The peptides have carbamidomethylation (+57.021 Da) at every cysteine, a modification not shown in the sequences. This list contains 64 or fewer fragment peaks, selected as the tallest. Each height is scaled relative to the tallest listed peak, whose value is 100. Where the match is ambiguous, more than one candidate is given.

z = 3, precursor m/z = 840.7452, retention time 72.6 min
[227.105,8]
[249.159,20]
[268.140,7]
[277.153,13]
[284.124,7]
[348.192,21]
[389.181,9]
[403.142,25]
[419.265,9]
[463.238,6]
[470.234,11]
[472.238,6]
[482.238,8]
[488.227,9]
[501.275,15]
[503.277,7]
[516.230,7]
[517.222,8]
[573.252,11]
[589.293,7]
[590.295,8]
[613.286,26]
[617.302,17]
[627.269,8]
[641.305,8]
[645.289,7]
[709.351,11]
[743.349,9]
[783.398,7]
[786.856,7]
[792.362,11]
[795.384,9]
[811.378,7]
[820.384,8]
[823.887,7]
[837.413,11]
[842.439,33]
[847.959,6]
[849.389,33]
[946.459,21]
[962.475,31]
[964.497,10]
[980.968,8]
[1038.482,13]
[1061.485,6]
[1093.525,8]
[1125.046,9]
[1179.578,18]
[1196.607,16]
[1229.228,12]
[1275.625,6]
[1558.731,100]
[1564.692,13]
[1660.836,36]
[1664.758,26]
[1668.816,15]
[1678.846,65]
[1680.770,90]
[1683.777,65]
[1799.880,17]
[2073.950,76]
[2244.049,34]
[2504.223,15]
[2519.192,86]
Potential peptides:
  YIAVNCGAIPEGTIDSELFGHEK [0.99]
Theoretical neutral mass: 2519.2002 Da | Error: +5.4 ppm | Bond coverage: 11 of 22 | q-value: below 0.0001 | Measured neutral mass: 2519.214 Da | Stretches of unproven order: Y1-I2, N5-C6, G7-A8, P10-G12, T13-I14, S16-L18, G20-K23
Peak identities: {"y4": 470.234, "y5 +F": 617.302, "y8 +SEL": 946.459, "y9 +D": 1061.485, "y11 +TI": 1275.625, "y14 +PEG": 1558.731, "y17 +GAI": 1799.880, "y19 +NC": 2073.950, "y21 +AV": 2244.049, "b2 +YI": 277.153, "b3 +A": 348.192, "b8": 849.389, "b9 +I": 962.475, "y4-17^2": 227.105, "a2": 249.159, "int(PEG)": 284.124}

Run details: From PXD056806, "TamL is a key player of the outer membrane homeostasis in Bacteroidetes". The biological material was derived from Flavobacterium johnsoniae. The sample: medium: CYE medium. Proteins were subjected to digestion with trypsin. Instrument for these spectra: timsTOF Pro.